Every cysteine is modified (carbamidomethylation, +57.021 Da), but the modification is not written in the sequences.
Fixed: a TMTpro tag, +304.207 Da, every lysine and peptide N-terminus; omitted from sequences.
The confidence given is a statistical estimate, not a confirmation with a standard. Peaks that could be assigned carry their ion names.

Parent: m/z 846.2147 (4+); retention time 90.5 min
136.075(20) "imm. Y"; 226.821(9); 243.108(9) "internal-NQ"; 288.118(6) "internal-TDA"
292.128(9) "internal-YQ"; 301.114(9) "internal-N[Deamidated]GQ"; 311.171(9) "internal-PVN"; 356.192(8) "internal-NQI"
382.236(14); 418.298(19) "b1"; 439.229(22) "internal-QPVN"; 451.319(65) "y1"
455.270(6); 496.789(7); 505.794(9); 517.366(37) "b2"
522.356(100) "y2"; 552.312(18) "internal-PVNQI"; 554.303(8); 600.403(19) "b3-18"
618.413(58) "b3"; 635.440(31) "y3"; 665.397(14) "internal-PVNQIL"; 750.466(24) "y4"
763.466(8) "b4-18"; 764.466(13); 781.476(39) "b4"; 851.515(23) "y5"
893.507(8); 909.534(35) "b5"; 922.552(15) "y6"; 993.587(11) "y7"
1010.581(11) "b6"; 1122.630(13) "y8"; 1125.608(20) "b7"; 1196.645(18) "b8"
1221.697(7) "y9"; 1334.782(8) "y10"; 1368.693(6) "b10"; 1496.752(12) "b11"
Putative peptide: LVTYQTDAN[Deamidated]GQPVNQILVEAATDIAK 95%
Mass error: -0.8 ppm | Order not shown by the fragments: N9-G10, P12-I16

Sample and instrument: Digestion protease: trypsin. The experiment used Orbitrap Fusion Lumos as its mass spectrometer.